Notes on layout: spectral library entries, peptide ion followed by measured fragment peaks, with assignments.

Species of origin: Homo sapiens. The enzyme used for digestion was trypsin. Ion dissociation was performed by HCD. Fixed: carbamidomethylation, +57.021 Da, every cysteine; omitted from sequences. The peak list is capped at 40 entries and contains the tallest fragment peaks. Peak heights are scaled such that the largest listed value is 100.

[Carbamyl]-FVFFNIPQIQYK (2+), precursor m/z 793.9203
776.427 <100>(y6+) 290.149 <72>(b2+) 191.081 <55>(b1+) 120.081 <33>(immonium F) 437.216 <28>(b3+) 1003.552 <25>(y8+)
1150.620 <22>(y9+) 163.086 <21>(a1+) 889.509 <18>(y7+) 1297.682 <18>(y10+) 409.186 <17>(internal FFN) 310.175 <14>(y2+)
224.219 <14> 584.286 <7>(b4+) 551.317 <7>(y4+) 136.075 <6>(immonium Y) 438.232 <6>(y3+) 811.412 <6>(b6+)
147.112 <6>(y1+) 1133.593 <6>(y9-NH3+) 295.143 <5>(internal FF) 247.143 <5>(internal VF) 219.148 <5>(internal VF-CO) 630.322 <4>(internal PQIQY)
508.253 <4>(internal VFFN) 1566.862 <4> 420.220 <4>(y3-H2O+) 129.102 <4>(y1-H2O+) 267.149 <4>(internal FF-CO) 262.118 <4>(internal FN)
527.583 <4> 1195.096 <3> 621.334 <3> 523.785 <3> 172.079 <3> 133.353 <3>
201.122 <3> 447.393 <3> 458.184 <3> 343.342 <3>
Match confidence: very high, 99%

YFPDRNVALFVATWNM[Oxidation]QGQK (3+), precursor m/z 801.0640
120.081 <100>(immonium F) 1076.552 <89>(b9+) 721.329 <69>(y6+) 283.144 <63>(a2+) 1223.623 <62>(b10+) 136.076 <55>(immonium Y)
1008.456 <52>(y8+) 1079.493 <51>(y9+) 963.467 <50>(b8+) 907.409 <48>(y7+) 913.490 <36> 1015.499 <32>(y9-CH4SO+)
538.779 <31>(b9++) 653.338 <30>(b11-NH3++) 944.457 <30>(y8-CH4SO+) 159.092 <27>(immonium W) 657.332 <26>(y6-CH4SO+) 766.420 <25>
612.314 <22>(b10++) 332.193 <22>(y3+) 843.404 <22> 1048.552 <22>(a9+) 311.139 <21>(b2+) 607.286 <21>(y5+)
457.248 <16> 219.149 <16>(internal FV-CO) 1195.620 <15>(a10+) 945.448 <15> 524.782 <14> 1061.486 <14>(y9-H2O+)
1178.569 <13>(y10+) 1046.026 <13>(y18++) 247.144 <13>(internal FV) 543.289 <13>(y5-CH4SO+) 598.316 <13> 147.113 <12>(y1+)
1322.692 <12>(b11+) 460.250 <12>(y4+) 482.240 <12>(b8++) 892.432 <12>(b7+)
Match confidence: very high, 99%